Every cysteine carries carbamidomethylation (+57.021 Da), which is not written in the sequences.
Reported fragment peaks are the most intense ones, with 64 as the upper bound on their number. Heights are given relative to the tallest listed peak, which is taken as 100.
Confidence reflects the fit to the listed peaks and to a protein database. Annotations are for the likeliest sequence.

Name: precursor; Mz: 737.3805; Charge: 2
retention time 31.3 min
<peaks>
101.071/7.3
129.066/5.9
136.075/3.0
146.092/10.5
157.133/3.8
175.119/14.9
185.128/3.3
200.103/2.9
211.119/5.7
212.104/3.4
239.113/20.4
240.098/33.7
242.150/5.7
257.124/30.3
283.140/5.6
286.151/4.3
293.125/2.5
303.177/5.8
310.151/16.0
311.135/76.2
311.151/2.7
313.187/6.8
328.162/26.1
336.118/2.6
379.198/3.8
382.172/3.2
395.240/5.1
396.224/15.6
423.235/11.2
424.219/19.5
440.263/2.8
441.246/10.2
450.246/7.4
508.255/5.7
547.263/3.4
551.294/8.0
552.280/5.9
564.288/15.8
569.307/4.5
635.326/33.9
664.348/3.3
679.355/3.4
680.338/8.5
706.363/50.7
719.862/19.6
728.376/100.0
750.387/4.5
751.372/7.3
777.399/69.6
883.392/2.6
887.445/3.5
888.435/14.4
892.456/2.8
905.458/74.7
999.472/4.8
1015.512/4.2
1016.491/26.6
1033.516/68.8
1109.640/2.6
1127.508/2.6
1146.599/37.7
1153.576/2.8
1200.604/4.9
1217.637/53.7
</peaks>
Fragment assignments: y1 +R = 175.119, y2 +Q = 303.177, y3 +F = 450.246, y4 +N = 564.288, y5 +A = 635.326, y6 +A = 706.363, y7 +A = 777.399, y8 +Q = 905.458, y9 +Q = 1033.516, y10 +L = 1146.599, y11 +A = 1217.637, b2 +QQ = 257.124, b3 +A = 328.162, b4 +L = 441.246, b5 +Q = 569.307, y2-17 = 286.151, y4-17 = 547.263, y8-17 = 888.435, y9-17 = 1016.491, y11-17 = 1200.604, b2-18 = 239.113, b2-17 = 240.098, b3-18 = 310.151, b3-17 = 311.135, b4-18 = 423.235, b4-17 = 424.219, b5-18 = 551.294, b5-17 = 552.280, b6-18 = 679.355, b6-17 = 680.338, b7-18 = 750.387, b7-17 = 751.372, b9-18 = 892.456, b11-18 = 1153.576, a1 = 101.071, precursor-18^2+ = 728.376, int. AL-28 = 157.133, int. AL = 185.128, int. QA = 200.103, int. LQ = 242.150, int. QAL = 313.187
Peptide matches:
1) QQALQQAAANFQR [99%]
Chemical formula: C62H100N22O20
Theoretical neutral mass: 1472.7484 Da
Explained intensity: 88%
Bonds covered: 11 of 12
Stretches of unproven order: none

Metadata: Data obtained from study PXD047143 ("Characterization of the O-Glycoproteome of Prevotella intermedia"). Derived from Prevotella intermedia ATCC 25611 = DSM 20706. Proteolytic enzyme: trypsin. Instrument | Orbitrap Fusion Lumos.